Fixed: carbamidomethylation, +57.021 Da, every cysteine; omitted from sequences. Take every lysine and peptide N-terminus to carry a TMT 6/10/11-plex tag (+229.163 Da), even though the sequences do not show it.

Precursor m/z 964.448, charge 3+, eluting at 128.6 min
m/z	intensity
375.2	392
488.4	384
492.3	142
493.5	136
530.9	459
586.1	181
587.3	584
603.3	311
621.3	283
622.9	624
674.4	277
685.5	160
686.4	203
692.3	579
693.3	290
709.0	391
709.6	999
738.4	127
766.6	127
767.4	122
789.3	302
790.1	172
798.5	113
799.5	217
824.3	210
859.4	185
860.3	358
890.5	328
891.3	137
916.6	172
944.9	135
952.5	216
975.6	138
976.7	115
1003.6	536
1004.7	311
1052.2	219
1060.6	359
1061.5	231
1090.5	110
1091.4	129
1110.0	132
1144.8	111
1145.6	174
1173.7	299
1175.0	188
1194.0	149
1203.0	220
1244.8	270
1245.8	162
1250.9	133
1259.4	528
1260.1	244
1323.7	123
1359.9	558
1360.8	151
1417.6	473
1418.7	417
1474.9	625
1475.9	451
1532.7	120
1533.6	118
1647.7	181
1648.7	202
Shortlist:
#1 YVEAPTLGLADDPDDDDADADLEAR - very high, 99%
Mods: only the fixed ones; Monoisotopic mass: 2890.3195 Da; Backbone bonds with an ion: 18 of 24; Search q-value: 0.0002; Source protein: Lupus brain antigen (PAPYR_5021, A0ABQ8UKL9); Organism: Paratrimastix pyriformis
Fragment assignments:
| m/z | ion |
|---|---|
| 375.2 | y3 |
| 488.4 | y4 |
| 492.3 | b2 |
| 530.9 | b8^2 |
| 603.3 | y5 |
| 621.3 | b3 |
| 674.4 | y6 |
| 692.3 | b4 |
| 693.3 | b4 isotope |
| 709.6 | y13^2 |
| 789.3 | y7 |
| 824.3 | y15^2 |
| 860.3 | y8 |
| 890.5 | b6 |
| 916.6 | y17^2 |
| 944.9 | y18^2 |
| 975.6 | y9 or a7 |
| 1003.6 | b7 |
| 1004.7 | b7 isotope |
| 1052.2 | y20^2 or b18^2 |
| 1060.6 | b8 |
| 1061.5 | b8 isotope |
| 1090.5 | y10 |
| 1110.0 | b19^2 |
| 1173.7 | b9 |
| 1203.0 | b21^2 |
| 1244.8 | b10 |
| 1245.8 | b10 isotope |
| 1259.4 | b22^2 |
| 1323.7 | b23^2 |
| 1359.9 | b11 |
| 1360.8 | b11 isotope |
| 1417.6 | y13 |
| 1418.7 | y13 isotope |
| 1474.9 | b12 |
| 1475.9 | b12 isotope |
| 1532.7 | y14 |
| 1533.6 | y14 isotope |
| 1647.7 | y15 |
| 1648.7 | y15 isotope |

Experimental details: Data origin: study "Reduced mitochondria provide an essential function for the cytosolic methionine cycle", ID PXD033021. Biological source: Paratrimastix pyriformis. The sample: material: cells; tmt channels: differential centrifugation subcellular fractions (LOPIT). The sample was digested using trypsin. Instrument used: Orbitrap Fusion. Fragmentation used: CID. Expect fragment mass errors of up to 0.5 m/z.